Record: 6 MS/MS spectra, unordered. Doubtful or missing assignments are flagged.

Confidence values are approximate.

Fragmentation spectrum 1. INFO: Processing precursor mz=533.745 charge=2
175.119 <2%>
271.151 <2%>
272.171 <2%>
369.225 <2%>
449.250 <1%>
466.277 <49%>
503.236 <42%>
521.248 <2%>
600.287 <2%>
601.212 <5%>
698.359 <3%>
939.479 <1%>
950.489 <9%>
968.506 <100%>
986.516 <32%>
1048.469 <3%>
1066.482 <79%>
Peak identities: 175.119: y1, 272.171: y2, 369.225: y3, 466.277: y4, 271.151: b3, 601.212: b5, 449.250: y4-NH3, 698.359: y6-H3PO4, 503.236: b5-H3PO4, 600.287: b6-H3PO4, 1066.482: prec
Possible sequences: {"GGRYS[Phospho]PPPR": "99%"}

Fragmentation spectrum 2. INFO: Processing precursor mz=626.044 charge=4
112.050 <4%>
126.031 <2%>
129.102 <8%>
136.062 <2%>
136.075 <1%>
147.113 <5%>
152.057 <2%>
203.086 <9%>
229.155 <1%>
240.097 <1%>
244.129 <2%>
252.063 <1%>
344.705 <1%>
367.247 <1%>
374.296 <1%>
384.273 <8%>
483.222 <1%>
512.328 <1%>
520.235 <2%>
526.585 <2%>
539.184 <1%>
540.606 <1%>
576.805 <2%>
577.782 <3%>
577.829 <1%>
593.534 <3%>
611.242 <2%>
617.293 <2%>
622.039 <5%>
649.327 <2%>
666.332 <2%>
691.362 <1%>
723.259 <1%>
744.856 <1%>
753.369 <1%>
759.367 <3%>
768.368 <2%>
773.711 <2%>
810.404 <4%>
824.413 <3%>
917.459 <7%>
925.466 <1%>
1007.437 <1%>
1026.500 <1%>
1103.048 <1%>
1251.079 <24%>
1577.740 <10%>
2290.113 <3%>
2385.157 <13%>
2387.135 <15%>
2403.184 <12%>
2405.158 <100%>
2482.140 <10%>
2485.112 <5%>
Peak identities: 147.113: y1, 753.369: y6, 824.413: y7, 925.466: y8, 1026.500: y9, 1577.740: y14, 526.585: y14^3, 539.184: b4, 129.102: y1-H2O, 1251.079: prec^2, 136.075: Y immonium
Possible sequences: {"KS[Phospho]QDLGSKPESTHTTASDQYLK": "80%", "KSQDLGS[Phospho]KPESTHTTASDQYLK": "5%"}
The peaks do not settle the modification site.

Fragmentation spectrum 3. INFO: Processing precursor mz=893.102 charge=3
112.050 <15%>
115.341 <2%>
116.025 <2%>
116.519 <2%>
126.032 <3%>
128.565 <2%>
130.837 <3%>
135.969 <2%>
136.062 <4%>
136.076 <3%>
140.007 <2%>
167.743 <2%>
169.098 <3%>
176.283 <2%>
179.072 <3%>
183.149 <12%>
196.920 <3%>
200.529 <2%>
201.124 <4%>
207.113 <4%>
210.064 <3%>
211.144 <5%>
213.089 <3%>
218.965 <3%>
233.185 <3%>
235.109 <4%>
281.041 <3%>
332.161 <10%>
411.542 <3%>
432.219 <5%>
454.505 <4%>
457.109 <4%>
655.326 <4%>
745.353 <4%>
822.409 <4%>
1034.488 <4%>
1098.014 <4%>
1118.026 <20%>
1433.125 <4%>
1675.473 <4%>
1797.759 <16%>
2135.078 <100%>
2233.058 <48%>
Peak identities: 822.409: y7, 1034.488: y9, 2233.058: y20, 235.109: b2, 332.161: b3, 2135.078: y20-H3PO4, 207.113: a2, 183.149: int. PI-CO, 201.124: int. LS, 211.144: int. PI, 213.089: int. PD
Possible sequences: {"SFPIPPPKLPTTAS[Phospho]EPDLSQGFDR": "45%", "SFPIPPPKLPTT[Phospho]ASEPDLSQGFDR": "5%", "SFPIPPPKLPT[Phospho]TASEPDLSQGFDR": "5%", "anything else": "45%"}
The peaks do not settle the modification site.

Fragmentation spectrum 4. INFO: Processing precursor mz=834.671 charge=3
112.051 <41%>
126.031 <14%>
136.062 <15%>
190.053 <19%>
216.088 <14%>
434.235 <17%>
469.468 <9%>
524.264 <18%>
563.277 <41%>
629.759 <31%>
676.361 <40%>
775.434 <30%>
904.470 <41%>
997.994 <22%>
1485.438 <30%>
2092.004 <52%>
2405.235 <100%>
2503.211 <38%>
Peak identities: 434.235: y4, 563.277: y5, 676.361: y6, 775.434: y7, 904.470: y8, 190.053: b1, 1485.438: b12
Possible sequences: {"[Acetyl]-M[Oxidation]ETS[Phospho]NHQSSDDDIEVIEASTR": "25%", "[Acetyl]-M[Oxidation]ETSNHQS[Phospho]SDDDIEVIEASTR": "20%", "[Acetyl]-M[Oxidation]ETSNHQSS[Phospho]DDDIEVIEASTR": "20%", "[Acetyl]-M[Oxidation]ET[Phospho]SNHQSSDDDIEVIEASTR": "20%"}
The peaks do not settle the modification site.

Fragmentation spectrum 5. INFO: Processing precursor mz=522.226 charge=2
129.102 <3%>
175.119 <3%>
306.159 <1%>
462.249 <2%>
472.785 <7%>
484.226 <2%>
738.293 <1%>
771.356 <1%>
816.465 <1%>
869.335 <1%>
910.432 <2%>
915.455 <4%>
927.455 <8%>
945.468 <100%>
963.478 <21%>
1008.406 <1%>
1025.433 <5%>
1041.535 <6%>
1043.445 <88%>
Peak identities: 175.119: y1, 306.159: y2, 462.249: y4, 738.293: b8, 869.335: b9, 484.226: b6-H3PO4, 771.356: b9-H3PO4, 1043.445: prec
Possible sequences: {"GGGRSS[Phospho]GVMR": "50%", "GGGRS[Phospho]SGVMR": "40%"}
The peaks do not settle the modification site.

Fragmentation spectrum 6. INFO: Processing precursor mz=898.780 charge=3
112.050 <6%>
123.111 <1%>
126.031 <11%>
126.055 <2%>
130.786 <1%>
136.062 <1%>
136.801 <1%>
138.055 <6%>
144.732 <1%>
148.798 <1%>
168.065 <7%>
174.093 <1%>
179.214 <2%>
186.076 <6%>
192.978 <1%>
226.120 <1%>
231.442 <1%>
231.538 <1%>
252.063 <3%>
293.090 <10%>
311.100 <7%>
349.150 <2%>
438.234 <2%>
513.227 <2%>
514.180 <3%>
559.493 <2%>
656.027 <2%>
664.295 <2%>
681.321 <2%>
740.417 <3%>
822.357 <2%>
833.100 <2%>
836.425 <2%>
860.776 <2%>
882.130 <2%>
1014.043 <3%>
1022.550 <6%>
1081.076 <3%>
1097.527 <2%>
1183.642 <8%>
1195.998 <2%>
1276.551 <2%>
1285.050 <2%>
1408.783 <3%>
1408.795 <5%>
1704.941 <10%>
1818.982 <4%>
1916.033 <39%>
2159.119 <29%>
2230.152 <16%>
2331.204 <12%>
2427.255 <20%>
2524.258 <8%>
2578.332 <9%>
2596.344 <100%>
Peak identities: 1183.642: y13, 1408.795: y15, 740.417: y16^2, 1704.941: y18, 1818.982: y19, 1916.033: y20, 1022.550: y21^2, 2159.119: y22, 2230.152: y23, 2331.204: y24, 1014.043: y21-NH3^2, 438.234: b5-H3PO4, 681.321: b7-H3PO4, 513.227: int. PTADQ
Possible sequences: {"VS[Phospho]PTADQPNPQAPKPVGAAGLQGTNAK": "85%", "VSPT[Phospho]ADQPNPQAPKPVGAAGLQGTNAK": "5%"}
The peaks do not settle the modification site.

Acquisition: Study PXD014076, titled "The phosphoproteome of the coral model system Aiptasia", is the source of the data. The sample material stems from Exaiptasia diaphana. Protein digestion was performed with trypsin. Charge deconvolution was applied to those fragments whose charge was readable.